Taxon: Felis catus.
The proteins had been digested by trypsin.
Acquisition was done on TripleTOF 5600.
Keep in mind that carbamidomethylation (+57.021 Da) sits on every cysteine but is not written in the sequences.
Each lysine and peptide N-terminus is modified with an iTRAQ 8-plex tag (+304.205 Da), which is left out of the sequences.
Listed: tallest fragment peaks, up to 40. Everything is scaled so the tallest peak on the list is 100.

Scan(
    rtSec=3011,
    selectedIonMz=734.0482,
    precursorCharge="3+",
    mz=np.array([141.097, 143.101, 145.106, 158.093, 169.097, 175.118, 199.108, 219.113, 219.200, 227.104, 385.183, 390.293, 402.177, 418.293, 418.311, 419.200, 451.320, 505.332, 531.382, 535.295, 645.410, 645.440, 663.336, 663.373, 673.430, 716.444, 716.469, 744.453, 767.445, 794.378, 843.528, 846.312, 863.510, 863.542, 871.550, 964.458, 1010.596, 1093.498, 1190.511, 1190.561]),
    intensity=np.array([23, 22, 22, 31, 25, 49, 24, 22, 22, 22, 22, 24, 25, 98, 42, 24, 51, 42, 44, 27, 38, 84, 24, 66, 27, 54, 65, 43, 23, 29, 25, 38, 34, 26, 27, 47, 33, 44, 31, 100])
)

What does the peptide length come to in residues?
Its length is 16 residues.

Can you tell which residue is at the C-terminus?
That is arginine (R).

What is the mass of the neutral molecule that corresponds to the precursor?
By the relation M = (m/z − 1.00728) × 3, M is 2199.123 Da.

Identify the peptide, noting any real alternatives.
- IINAFFPEGEDQVNFR [99%]

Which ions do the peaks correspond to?
y10 (1190.561), b1 (418.293), b4 (716.469), y1 (175.118), y8 (964.458), b2 (531.382), y9 (1093.498), b6 (1010.596), y1-NH3 (158.093), y4 (535.295), b5 (863.542), y3-NH3 (419.200)